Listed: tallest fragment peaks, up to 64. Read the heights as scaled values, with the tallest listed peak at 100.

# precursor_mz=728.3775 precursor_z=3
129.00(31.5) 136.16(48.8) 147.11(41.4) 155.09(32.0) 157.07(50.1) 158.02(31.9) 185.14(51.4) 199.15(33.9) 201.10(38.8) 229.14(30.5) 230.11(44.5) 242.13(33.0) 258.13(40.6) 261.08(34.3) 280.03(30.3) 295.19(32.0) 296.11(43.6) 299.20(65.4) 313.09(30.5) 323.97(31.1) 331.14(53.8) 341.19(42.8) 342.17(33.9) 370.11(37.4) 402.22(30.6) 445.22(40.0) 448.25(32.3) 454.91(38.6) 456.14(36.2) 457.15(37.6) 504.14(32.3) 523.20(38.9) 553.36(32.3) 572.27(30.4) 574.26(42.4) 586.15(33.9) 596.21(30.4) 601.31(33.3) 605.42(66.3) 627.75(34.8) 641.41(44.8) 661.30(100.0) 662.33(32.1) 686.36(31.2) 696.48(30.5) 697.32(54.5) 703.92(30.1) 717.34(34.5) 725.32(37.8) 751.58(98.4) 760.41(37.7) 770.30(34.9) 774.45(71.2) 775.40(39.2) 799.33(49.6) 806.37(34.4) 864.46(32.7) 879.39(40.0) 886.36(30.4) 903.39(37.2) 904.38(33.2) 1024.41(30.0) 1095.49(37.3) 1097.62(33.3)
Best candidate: AINAPETQINDLEISENLAK (confidence 99%)
Mods: none
Chemical formula: C93H155N25O35
Bonds covered: 12 of 19
From protein: AMP-dependent synthetase and ligase (Tery_3820, Q10Y10)
Organism: Trichodesmium erythraeum
Matched peaks:
147.11,y1
157.07,a2
185.14,b2
299.20,b3
331.14,y3
370.11,b4
445.22,y4
574.26,y5
596.21,b6
661.30,y6
662.33,y6 M+1
697.32,b7
774.45,y7
775.40,y7 M+1
903.39,y8

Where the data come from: Species sampled: Trichodesmium erythraeum IMS101. Experimental condition: strain: IMS101. enzyme=trypsin. Instrument | Orbitrap Fusion. Fragment masses are of low resolution, good to about 0.5 m/z.